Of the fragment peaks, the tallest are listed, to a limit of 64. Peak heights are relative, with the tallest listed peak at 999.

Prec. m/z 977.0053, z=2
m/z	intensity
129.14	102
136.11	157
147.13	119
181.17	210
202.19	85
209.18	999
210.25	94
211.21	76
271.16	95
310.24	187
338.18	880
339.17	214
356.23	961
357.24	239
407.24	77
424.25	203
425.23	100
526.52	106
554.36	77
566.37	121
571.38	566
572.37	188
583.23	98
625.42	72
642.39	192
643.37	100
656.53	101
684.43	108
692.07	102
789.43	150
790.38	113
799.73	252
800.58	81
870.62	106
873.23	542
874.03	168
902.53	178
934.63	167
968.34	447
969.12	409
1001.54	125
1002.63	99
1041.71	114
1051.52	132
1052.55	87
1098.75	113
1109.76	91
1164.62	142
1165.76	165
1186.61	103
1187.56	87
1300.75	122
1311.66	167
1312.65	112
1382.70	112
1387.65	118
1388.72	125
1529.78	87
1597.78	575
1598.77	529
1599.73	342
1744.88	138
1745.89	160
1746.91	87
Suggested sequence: HAFPLSNGQVLFAFNYK - almost certain, 99%
PTMs: none | Formula: C94H133N23O23 | Precursor mass error: +0.8 ppm | Share of listed intensity explained: 78% | Backbone bonds with an ion: 13 of 16 | Precursor neutral mass: 1951.996 Da
Assigned peaks: 129.14 y1-H2O, 136.11 Y immonium, 147.13 y1, 181.17 a2, 209.18 b2, 310.24 y2, 338.18 b3-H2O, 356.23 b3, 357.24 b3 M+1, 407.24 y3-NH3, 424.25 y3, 526.52 b10++, 554.36 y4-NH3, 566.37 b5, 571.38 y4, 572.37 y4 M+1, 642.39 y5, 643.37 y5 M+1, 656.53 b12++, 692.07 b13++, 789.43 y6, 799.73 y14++, 873.23 y15++, 902.53 y7, 968.34 prec-H2O++, 1001.54 y8, 1002.63 y8 M+1, 1051.52 b10, 1052.55 b10 M+1, 1164.62 b11, 1186.61 y10, 1187.56 y10 M+1, 1300.75 y11, 1311.66 b12, 1312.65 b12 M+1, 1382.70 b13, 1387.65 y12, 1388.72 y12 M+1, 1529.78 b14, 1597.78 y14, 1598.77 y14 M+1, 1744.88 y15, 1745.89 y15 M+1

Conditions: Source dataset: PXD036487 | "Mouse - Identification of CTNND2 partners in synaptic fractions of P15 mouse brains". The sample comes from Mus musculus. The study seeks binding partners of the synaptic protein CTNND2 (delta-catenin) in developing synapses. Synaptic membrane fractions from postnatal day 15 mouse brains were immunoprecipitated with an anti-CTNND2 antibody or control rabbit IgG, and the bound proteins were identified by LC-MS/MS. Conditions of this sample: strain: Swiss; material: brain synaptic membrane fraction; time: postnatal day 15. Proteins were proteolysed with trypsin. Measured on Orbitrap Fusion (HCD). Fragments were measured at unit resolution, so match them within 0.5 m/z.